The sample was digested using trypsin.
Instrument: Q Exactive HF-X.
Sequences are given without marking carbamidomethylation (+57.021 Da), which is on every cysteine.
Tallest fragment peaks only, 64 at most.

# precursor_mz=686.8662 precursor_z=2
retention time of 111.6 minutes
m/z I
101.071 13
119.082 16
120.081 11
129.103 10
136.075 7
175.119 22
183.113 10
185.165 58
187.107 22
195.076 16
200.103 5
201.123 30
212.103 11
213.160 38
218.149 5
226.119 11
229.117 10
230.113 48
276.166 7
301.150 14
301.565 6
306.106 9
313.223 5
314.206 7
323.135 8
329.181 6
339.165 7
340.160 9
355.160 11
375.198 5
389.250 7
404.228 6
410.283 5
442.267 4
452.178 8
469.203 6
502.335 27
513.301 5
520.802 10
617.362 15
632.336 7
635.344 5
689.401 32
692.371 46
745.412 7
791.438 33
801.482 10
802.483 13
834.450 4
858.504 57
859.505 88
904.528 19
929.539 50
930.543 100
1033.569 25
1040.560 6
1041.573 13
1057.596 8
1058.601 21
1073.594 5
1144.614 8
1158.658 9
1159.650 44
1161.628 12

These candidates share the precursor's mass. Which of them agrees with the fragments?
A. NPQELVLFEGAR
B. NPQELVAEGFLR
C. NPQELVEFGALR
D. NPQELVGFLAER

(D)

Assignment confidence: confident, 99%
Ions assigned: imm(Q) 101.071, imm(F) 120.081, y1 175.119, b2-NH3 195.076, b2 212.103, b3-NH3 323.135, b3 340.160, internal-PQE 355.160, y3 375.198, b4-NH3 452.178, b4 469.203, y5 635.344, y6 692.371, y7 791.438, y8 904.528, y9 1033.569, y10-NH3 1144.614, y10 1161.628